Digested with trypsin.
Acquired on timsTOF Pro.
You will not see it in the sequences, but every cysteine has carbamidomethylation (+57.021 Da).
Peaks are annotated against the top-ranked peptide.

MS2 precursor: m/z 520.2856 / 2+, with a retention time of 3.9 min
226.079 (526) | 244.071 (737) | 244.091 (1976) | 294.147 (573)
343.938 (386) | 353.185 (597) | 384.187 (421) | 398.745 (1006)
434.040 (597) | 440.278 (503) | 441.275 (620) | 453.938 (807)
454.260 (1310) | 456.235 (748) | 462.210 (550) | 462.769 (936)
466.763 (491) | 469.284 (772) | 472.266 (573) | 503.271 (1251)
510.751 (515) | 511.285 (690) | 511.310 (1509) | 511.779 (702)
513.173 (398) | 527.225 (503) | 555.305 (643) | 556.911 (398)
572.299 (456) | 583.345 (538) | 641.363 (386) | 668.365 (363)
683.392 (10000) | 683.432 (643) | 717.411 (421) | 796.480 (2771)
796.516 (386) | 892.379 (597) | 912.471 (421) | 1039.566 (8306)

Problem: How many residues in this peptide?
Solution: 9 residues.

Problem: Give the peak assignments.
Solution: 440.278 [y3+ +HRK], 511.310 [y4+ +A], 683.392 [y6+ +TA], 796.480 [y7+ +I], 398.745 [y7++], 462.769 [y8++ +Q], 244.091 [b2+ +DQ], 454.260 [y8-NH3++], 226.079 [b2-H2O+], 511.285 [parent-H2O++], 511.779 [parent-NH3++], 1039.566 [parent+]

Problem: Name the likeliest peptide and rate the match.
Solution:
1. DQITAAHRK (0.99)

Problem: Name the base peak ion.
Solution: Peak at m/z 683.392, assigned y6+: the last 6 residues (TAAHRK), charge 1+.

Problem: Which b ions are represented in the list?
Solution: b2.